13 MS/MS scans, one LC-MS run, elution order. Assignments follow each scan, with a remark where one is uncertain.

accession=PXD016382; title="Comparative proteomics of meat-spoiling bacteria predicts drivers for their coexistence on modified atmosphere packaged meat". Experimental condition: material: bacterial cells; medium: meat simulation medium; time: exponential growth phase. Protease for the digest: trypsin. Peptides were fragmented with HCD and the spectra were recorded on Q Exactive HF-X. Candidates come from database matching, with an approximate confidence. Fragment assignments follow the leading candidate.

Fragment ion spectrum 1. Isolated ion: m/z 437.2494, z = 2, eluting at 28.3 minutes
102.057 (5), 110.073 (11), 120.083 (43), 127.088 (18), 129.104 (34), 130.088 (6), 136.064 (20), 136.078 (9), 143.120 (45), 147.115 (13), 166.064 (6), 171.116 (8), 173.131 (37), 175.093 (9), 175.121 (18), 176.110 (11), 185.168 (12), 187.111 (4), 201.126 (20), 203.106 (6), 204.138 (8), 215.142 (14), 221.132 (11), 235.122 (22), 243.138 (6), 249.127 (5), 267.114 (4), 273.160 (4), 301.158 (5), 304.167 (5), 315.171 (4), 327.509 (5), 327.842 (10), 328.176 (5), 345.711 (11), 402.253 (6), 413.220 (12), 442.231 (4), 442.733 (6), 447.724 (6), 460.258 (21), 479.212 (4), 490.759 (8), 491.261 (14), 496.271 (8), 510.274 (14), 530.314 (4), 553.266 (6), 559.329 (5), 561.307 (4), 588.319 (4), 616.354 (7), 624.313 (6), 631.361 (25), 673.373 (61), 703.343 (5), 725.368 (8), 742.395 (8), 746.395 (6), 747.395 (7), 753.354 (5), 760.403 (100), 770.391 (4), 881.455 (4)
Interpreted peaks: {"immonium E": 102.057, "a2": 173.131, "y1": 175.121, "b2": 201.126, "int. SGGV": 301.158, "y2": 304.167, "b4": 315.171, "y4": 460.258, "y5": 559.329, "y6": 616.354, "y7": 673.373, "y8-H2O": 742.395, "y8": 760.403}
Best candidate: ISGGVGVER
Reliability: 60%
Alternative assignments: LSGGVGVER, 35%
Leucine and isoleucine cannot be told apart here.

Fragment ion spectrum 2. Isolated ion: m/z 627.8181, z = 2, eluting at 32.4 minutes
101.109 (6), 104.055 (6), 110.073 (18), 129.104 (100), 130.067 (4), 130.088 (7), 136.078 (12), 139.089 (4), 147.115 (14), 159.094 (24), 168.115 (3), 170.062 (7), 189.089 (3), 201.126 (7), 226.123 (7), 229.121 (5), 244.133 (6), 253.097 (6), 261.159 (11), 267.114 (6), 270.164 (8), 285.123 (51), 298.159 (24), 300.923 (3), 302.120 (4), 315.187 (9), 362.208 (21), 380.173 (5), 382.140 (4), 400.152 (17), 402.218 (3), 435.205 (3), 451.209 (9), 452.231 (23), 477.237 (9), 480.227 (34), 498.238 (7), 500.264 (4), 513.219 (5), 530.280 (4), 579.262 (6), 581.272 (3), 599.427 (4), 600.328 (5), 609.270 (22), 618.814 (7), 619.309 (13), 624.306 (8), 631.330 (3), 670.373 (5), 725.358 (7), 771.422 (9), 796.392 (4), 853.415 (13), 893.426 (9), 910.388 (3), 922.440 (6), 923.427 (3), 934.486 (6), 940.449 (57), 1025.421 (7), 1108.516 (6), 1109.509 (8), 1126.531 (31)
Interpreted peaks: {"a1": 101.109, "y1-H2O": 129.104, "y1-NH3": 130.088, "y1": 147.115, "immonium W": 159.094, "y2-NH3": 244.133, "y2": 261.159, "b2-NH3": 298.159, "b2": 315.187, "y3": 362.208, "b3": 402.218, "y4": 477.237, "b5": 530.280, "precursor-H2O++": 618.814, "precursor-NH3++": 619.309, "y5": 624.306, "b6": 631.330, "y6": 725.358, "y7": 796.392, "y8": 853.415, "b8": 893.426, "y9-H2O": 922.440, "y9-NH3": 923.427, "y9": 940.449, "b10": 1108.516, "y10-NH3": 1109.509, "y10": 1126.531}
Best candidate: KWSGATFDTNK
Reliability: 99%
Alternative assignments: none found
Mods: none | Bond coverage: 10 of 10 | Residues whose order the peaks leave open: none

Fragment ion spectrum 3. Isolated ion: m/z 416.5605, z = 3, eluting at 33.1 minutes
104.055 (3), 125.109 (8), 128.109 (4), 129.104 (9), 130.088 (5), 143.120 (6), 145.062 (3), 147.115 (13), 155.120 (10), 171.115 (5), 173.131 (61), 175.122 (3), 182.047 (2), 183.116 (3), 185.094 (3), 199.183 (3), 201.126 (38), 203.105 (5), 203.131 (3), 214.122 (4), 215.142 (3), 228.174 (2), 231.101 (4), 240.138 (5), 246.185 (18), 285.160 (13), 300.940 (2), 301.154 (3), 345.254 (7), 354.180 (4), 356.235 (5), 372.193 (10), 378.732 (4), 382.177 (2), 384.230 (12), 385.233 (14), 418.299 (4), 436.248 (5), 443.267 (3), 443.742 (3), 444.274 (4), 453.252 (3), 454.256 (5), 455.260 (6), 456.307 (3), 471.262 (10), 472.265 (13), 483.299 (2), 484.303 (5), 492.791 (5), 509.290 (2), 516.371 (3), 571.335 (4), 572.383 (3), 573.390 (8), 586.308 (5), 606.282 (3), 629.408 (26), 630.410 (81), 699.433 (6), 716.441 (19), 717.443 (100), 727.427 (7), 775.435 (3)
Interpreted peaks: {"y1": 175.122, "a2": 203.105, "b2": 231.101, "y7-H2O++": 443.742, "y8++": 509.290, "y6": 775.435}
Best candidate: TEIETELKER
Reliability: 85%
Alternative assignments: something else, 15%
Mods: none | Bond coverage: 3 of 9 | Protein match: Ribonuclease Y (rny, A0AAW8RCZ2) | Residues whose order the peaks leave open: T1-E2, I3-E4, T5-E9

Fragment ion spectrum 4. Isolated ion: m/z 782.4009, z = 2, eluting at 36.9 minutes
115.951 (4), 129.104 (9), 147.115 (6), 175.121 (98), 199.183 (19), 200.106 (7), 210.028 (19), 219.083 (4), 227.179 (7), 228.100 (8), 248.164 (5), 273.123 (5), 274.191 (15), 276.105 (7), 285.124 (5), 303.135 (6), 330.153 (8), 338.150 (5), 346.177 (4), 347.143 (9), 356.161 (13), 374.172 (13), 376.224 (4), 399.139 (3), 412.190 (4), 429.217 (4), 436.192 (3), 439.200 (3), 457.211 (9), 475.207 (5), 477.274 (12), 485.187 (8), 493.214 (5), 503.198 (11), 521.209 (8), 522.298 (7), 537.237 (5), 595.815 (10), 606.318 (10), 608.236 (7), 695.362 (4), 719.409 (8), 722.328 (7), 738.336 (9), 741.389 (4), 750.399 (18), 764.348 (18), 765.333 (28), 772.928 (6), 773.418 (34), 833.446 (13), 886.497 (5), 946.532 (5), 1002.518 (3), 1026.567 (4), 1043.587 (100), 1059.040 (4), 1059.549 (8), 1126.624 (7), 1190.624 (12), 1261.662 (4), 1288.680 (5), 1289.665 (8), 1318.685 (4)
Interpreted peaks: {"y1-H2O": 129.104, "y1": 147.115, "int. AGA": 200.106, "b3-H2O": 228.100, "y2": 248.164, "int. GAM[+15.9949]": 276.105, "b4-H2O": 285.124, "b4": 303.135, "a5": 346.177, "int. AGAM[+15.9949]": 347.143, "b5-H2O": 356.161, "b5": 374.172, "y3": 376.224, "b6-CH4SO": 457.211, "y4": 477.274, "a6": 493.214, "b6-H2O": 503.198, "b6": 521.209, "y9++": 522.298, "y10++": 595.815, "y5": 606.318, "y13++": 695.362, "y6": 719.409, "precursor-CH4SO++": 750.399, "y7": 833.446, "y8": 946.532, "y9-NH3": 1026.567, "y9": 1043.587, "y10-CH4SO": 1126.624, "y10": 1190.624, "y11": 1261.662, "y12": 1318.685}
Best candidate: SSAGAM[+15.9949]PLNIETQTK
Reliability: 99%
Alternative assignments: none found
Mods: oxidation on M6 | Bond coverage: 13 of 14 | Protein match: L-cystine uptake protein TcyP (CKN69_05970, A0A4R9CJ90) | Residues whose order the peaks leave open: none

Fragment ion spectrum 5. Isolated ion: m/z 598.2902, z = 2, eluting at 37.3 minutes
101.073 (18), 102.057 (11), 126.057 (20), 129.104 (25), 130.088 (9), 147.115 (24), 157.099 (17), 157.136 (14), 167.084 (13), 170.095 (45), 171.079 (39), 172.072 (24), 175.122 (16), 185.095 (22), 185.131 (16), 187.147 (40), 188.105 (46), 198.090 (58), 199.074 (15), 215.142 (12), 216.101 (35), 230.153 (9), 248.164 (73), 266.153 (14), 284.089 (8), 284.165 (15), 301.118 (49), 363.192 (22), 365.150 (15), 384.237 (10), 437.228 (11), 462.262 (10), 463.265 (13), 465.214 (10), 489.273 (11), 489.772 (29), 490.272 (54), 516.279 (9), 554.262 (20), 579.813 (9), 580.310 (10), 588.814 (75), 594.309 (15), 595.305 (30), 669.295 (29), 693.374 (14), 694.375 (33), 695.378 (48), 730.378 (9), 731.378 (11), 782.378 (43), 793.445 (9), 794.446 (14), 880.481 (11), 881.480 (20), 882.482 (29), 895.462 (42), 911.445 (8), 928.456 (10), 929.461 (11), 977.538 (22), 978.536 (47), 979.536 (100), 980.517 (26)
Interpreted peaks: {"immonium E": 102.057, "b2": 172.072, "y1": 175.122, "b3-NH3": 284.089, "b3": 301.118, "y4": 554.262, "y5": 669.295, "y6": 782.378, "y7": 895.462}
Best candidate: NGEIIDTYDR
Reliability: 90%
Alternative assignments: none found
Mods: none | Bond coverage: 6 of 9 | Protein match: DEAD-box ATP-dependent RNA helicase CshB (cshB, A0A2R8A1F1) | Residues whose order the peaks leave open: N1-G2, T7-D9

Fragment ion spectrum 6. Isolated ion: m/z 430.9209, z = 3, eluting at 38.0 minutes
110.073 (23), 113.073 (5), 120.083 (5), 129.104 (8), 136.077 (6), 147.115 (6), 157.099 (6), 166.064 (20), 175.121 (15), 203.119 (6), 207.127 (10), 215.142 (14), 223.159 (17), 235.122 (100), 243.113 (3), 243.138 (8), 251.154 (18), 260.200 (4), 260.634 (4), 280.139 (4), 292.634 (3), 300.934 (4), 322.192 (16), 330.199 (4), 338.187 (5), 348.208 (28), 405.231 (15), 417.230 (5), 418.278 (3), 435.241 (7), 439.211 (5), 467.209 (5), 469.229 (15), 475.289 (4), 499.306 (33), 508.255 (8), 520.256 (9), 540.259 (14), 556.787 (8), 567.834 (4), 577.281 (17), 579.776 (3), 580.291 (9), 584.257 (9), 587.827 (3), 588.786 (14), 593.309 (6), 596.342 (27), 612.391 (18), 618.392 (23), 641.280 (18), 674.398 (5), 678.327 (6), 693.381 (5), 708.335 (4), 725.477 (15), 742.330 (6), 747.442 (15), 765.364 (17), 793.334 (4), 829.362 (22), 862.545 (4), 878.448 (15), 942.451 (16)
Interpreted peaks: {"immonium H": 110.073, "a2": 129.104, "b2": 157.099, "y1": 175.121, "int. GAN": 243.113, "int. SHL": 338.187, "y8++": 475.289, "y4": 499.306, "y10++": 567.834, "y11-NH3++": 587.827, "y11++": 596.342, "y5": 612.391, "y6": 725.477, "y7": 862.545}
Best candidate: VGANSHLLPINR
Reliability: 99%
Alternative assignments: none found
Mods: none | Bond coverage: 8 of 11 | Residues whose order the peaks leave open: A3-N4, P9-N11

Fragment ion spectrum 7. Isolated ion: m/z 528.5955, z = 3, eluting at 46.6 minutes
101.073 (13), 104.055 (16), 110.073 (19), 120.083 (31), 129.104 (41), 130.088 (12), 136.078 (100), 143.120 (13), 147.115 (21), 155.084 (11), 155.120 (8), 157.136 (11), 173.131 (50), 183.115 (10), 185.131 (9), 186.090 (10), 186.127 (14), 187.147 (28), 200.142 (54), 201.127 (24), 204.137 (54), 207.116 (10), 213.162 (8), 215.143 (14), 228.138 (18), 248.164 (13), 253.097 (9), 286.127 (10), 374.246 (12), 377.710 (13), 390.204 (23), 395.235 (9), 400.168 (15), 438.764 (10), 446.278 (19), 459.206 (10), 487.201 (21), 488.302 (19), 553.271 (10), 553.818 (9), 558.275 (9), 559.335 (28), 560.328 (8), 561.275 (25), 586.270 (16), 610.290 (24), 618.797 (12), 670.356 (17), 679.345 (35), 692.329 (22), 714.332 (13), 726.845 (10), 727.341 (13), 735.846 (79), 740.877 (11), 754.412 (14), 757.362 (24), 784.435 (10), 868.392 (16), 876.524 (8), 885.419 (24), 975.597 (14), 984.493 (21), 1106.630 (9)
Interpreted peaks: {"immonium Q": 101.073, "immonium H": 110.073, "immonium F": 120.083, "y1-H2O": 129.104, "y1-NH3": 130.088, "immonium Y": 136.078, "y1": 147.115, "a2": 173.131, "b2-H2O": 183.115, "y2-H2O": 186.127, "int. VQ-CO": 200.142, "b2": 201.127, "y2": 204.137, "int. VQ": 228.138, "int. DH": 253.097, "y4": 390.204, "int. FDH": 400.168, "int. SFDH": 487.201, "y5": 553.271, "y10++": 561.275, "y6": 610.290, "y11++": 618.797, "y12++": 692.329, "y13-H2O++": 726.845, "y13-NH3++": 727.341, "y13++": 735.846, "y7": 757.362, "y8-NH3": 868.392, "y8": 885.419, "y9": 984.493}
Best candidate: ISFDHVQFGYGEGK
Reliability: 99%
Alternative assignments: none found
Mods: none | Bond coverage: 12 of 13 | Residues whose order the peaks leave open: G11-E12
Likely interfering peptide: LYLHHVLVMPGYQGQGLGK (4+, m/z 528.29): y4 374.246, b7 876.524, b8 975.597, b9 1106.630

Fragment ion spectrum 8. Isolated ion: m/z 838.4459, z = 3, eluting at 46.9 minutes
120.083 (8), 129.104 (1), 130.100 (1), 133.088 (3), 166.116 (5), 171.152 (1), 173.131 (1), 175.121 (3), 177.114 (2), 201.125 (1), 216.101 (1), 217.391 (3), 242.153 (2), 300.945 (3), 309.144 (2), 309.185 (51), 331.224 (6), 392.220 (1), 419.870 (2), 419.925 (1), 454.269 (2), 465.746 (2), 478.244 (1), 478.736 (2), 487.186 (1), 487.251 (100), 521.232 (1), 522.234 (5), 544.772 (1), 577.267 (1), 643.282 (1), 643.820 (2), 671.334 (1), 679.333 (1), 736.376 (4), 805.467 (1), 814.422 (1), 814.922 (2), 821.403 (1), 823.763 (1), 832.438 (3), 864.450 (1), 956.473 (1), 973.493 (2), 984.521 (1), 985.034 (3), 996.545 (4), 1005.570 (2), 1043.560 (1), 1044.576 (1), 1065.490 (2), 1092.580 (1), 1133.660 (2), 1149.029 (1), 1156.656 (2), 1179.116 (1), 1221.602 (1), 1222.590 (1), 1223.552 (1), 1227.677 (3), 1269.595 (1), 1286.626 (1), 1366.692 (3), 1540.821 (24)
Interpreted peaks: {"y2++": 166.116, "y1": 175.121, "int. TN": 216.101, "y2": 331.224, "b8++": 465.746, "y9-H2O++": 478.244, "y9-NH3++": 478.736, "y9++": 487.251, "b4": 522.234, "y10++": 544.772, "y12++": 643.820, "y13++": 679.333, "b6": 736.376, "precursor-H2O+++": 832.438, "y9-NH3": 956.473, "y9": 973.493, "y19++": 996.545, "b9": 1043.560, "b10": 1156.656, "y22++": 1179.116, "b11": 1227.677, "y12-NH3": 1269.595, "y12": 1286.626, "b14": 1540.821}
Best candidate: RSYDTLPPLLAPTDPGSATNDRR
Reliability: 90%
Alternative assignments: none found
Mods: none | Bond coverage: 11 of 22 | Protein match: 2,3-bisphosphoglycerate-dependent phosphoglycerate mutase (gpmA, A0A2R8A334) | Residues whose order the peaks leave open: S2-D4, T5-L6, P12-T13, P15-D21

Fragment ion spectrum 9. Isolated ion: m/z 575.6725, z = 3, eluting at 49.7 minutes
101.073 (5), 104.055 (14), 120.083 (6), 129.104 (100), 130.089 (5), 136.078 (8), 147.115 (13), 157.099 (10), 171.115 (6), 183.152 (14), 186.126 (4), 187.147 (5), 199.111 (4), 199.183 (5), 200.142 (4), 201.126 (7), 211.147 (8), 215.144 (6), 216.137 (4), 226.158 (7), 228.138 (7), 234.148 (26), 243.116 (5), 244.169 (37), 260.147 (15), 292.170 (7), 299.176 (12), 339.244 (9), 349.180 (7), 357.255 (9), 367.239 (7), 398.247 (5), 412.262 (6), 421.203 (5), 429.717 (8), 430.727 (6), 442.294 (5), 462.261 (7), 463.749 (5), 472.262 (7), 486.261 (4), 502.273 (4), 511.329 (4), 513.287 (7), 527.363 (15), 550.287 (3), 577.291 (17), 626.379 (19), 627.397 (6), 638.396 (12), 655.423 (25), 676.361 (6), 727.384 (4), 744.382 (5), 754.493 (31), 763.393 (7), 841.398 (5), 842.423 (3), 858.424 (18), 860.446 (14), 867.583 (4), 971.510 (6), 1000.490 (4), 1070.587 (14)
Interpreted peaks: {"immonium Q": 101.073, "immonium M": 104.055, "y1-H2O": 129.104, "y1-NH3": 130.089, "y1": 147.115, "y2-H2O": 226.158, "b2-NH3": 243.116, "y2": 244.169, "b2": 260.147, "int. QGI": 299.176, "y3-H2O": 339.244, "y3": 357.255, "int. IVQG": 398.247, "int. QGIL": 412.262, "b7-NH3++": 421.203, "b7++": 429.717, "b8++": 486.261, "b4": 502.273, "y5": 527.363, "y6-NH3": 638.396, "y6": 655.423, "b12-NH3++": 676.361, "b6": 744.382, "y7": 754.493, "b7-NH3": 841.398, "b7": 858.424, "y8": 867.583, "b8": 971.510, "b9": 1070.587}
Best candidate: MKELNQNIVQGILPK
Reliability: 99%
Alternative assignments: none found
Mods: none | Bond coverage: 10 of 14 | Protein match: ADP-dependent (S)-NAD(P)H-hydrate dehydratase (nnrD, A0AAW8RDM8) | Residues whose order the peaks leave open: M1-K2, E3-L4, N5-Q6, G11-I12
Likely interfering peptide: GVMKPIPTLYKPLPSVDIDSK (4+, m/z 575.33): b2 157.099, y2 234.148, y3 349.180, y4 462.261, y5 577.291, b6 626.379, y7 763.393, y8 860.446

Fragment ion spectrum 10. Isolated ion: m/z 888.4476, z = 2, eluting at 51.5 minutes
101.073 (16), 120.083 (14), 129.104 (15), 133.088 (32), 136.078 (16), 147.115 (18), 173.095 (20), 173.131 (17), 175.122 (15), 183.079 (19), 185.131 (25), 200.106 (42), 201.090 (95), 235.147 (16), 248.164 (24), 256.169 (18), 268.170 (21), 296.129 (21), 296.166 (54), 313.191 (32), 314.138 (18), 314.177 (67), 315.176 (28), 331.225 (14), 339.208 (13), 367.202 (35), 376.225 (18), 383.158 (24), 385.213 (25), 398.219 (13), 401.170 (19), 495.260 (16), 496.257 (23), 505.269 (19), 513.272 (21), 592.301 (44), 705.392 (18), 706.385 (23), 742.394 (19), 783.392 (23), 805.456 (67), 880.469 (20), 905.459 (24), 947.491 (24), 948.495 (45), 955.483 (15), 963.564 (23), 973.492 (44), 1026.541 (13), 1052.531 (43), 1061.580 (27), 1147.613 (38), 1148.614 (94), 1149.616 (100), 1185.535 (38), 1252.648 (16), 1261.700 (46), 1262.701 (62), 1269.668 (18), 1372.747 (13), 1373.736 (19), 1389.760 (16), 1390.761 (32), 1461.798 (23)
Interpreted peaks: {"immonium Q": 101.073, "immonium F": 120.083, "y1-H2O": 129.104, "immonium Y": 136.078, "y1": 147.115, "y3": 398.219, "y7": 742.394, "y14++": 783.392, "y8": 905.459, "y9": 1052.531, "y10-H2O": 1147.613, "y11": 1252.648}
Best candidate: [-17.0265]-QVPSESIFYTAATHNK
Reliability: 90%
Alternative assignments: none found
Mods: cyclisation to pyroglutamate on the N-terminus | Bond coverage: 7 of 15 | Protein match: Insulinase family protein (CKN69_12495, A0A5F0MDD5) | Residues whose order the peaks leave open: Q1-V2, P3-E5, S6-I7, T10-T13, H14-N15

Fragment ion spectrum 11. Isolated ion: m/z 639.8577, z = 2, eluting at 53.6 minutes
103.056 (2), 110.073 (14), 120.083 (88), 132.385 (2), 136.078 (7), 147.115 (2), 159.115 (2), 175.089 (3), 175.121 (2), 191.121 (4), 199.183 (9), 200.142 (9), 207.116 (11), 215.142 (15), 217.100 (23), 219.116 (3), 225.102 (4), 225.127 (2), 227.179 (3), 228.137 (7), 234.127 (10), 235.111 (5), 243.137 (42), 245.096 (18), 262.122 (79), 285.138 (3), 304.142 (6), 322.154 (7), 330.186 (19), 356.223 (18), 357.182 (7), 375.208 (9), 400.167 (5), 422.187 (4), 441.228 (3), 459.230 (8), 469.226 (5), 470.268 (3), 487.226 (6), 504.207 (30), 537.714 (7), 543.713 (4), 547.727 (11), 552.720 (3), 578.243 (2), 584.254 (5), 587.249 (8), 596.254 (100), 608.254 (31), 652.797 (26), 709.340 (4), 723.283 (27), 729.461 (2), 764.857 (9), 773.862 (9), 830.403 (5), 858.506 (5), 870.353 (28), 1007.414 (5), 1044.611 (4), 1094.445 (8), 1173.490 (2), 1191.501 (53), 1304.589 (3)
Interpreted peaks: {"immonium Y": 136.078, "y1": 147.115, "a2": 207.116, "b2-H2O": 217.100, "b2": 235.111, "y7": 729.461, "y8": 858.506, "y10": 1044.611}
Best candidate: AYSVEEAVALVK
Reliability: 90%
Alternative assignments: none found
Mods: none | Bond coverage: 4 of 11 | Residues whose order the peaks leave open: A1-Y2, S3-V4, E6-V11

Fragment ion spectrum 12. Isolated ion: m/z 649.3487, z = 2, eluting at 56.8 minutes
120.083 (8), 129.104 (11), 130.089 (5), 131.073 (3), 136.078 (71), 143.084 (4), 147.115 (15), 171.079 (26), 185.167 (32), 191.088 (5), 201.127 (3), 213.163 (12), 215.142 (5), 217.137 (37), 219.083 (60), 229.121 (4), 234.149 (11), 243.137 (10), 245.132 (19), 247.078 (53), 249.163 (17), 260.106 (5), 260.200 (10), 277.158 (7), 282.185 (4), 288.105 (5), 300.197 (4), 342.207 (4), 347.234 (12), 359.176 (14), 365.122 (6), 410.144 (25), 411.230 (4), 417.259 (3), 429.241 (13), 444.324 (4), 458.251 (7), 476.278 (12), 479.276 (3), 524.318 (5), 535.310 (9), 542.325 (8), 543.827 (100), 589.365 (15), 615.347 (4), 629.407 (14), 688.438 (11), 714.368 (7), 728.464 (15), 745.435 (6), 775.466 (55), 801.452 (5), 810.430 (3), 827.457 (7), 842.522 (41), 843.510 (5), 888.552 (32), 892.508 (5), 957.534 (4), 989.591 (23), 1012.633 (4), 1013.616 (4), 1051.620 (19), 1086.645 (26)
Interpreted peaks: {"y1-H2O": 129.104, "y1-NH3": 130.089, "immonium Y": 136.078, "y1": 147.115, "a2": 219.083, "y2": 234.149, "b2": 247.078, "int. LSV-H2O": 282.185, "int. LSV": 300.197, "int. VIE": 342.207, "y3": 347.234, "b3": 410.144, "int. SVIE": 429.241, "y4": 476.278, "y5": 589.365, "y6": 688.438, "y7": 775.466, "y8": 888.552, "y9": 1051.620}
Best candidate: DMYLSVIEISK
Reliability: 99%
Alternative assignments: none found
Mods: none | Bond coverage: 9 of 10 | Protein match: PD-(D/E)XK motif protein (MX635_10175, A0AAW8REZ8) | Residues whose order the peaks leave open: D1-M2
Likely interfering peptide: LVPFNVNAAILK (2+, m/z 649.90): b2 213.163, y2 260.200, y4 444.324, y6 629.407, y8 842.522, y9 989.591, y10 1086.645

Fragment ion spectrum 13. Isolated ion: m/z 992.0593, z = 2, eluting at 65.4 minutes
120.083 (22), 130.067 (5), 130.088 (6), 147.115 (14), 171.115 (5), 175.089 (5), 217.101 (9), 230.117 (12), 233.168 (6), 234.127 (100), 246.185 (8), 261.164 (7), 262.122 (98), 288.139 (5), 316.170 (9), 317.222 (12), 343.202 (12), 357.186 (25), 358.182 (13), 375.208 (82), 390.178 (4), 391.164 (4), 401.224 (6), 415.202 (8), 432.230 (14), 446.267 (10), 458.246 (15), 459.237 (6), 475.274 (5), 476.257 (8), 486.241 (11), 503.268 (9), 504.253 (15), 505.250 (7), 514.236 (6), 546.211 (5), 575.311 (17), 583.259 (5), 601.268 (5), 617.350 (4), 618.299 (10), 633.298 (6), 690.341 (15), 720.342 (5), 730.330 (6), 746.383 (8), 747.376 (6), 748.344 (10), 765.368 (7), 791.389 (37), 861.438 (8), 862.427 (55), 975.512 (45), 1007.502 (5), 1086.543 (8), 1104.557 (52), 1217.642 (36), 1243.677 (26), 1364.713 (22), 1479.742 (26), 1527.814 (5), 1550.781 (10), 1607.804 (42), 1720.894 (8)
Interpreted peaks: {"y1-NH3": 130.088, "y1": 147.115, "b2": 230.117, "b3": 343.202, "y11": 1243.677}
Best candidate: TQLLNAVPMEVVALDLEK
Reliability: 90%
Alternative assignments: none found
Mods: none | Bond coverage: 4 of 17 | Protein match: Zinc metalloprotease (rseP, A0A7Z8CWX3) | Residues whose order the peaks leave open: T1-Q2, L4-V7, P8-E17
Likely interfering peptide: NFLGADFLELATDEEAVK (2+, m/z 991.51): y2 246.185, b2 262.122, y3 317.222, b3 375.208, b4 432.230, y4 446.267, b5 503.268, y5 575.311, b6 618.299, y6 690.341, b7 765.368, y7 791.389, y8 862.427, y9 975.512, b9 1007.502, y10 1104.557, y11 1217.642, y12 1364.713, y13 1479.742, y14 1550.781, y15 1607.804, y16 1720.894